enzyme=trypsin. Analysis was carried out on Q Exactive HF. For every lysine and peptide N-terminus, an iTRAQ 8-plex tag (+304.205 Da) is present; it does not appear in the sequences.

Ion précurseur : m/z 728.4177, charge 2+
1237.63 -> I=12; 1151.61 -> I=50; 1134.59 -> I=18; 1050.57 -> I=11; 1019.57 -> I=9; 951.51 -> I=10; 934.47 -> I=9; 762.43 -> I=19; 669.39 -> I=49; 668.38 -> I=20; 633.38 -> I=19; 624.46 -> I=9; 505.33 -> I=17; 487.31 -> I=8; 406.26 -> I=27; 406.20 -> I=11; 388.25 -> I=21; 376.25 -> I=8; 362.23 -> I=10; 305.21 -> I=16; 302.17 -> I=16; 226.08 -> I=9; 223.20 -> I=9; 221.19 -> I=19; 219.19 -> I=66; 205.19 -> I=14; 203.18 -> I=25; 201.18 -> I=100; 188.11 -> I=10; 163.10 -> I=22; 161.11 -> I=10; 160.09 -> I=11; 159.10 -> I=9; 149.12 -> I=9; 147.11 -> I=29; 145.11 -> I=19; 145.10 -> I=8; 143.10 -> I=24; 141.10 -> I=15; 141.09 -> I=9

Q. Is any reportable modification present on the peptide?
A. The answer is no.

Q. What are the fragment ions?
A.
  951.51 y5
  1050.57 y6
  406.26 b1
  505.33 b2
  633.38 b3
  762.43 b4
  934.47 y5-NH3
  487.31 b2-H2O
  305.21 tag ion

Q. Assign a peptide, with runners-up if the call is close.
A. TVQEKEN
Confidence: 0.99

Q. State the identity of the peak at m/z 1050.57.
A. That peak, m/z 1050.57, is y6: the last 6 residues (VQEKEN), charge 1+.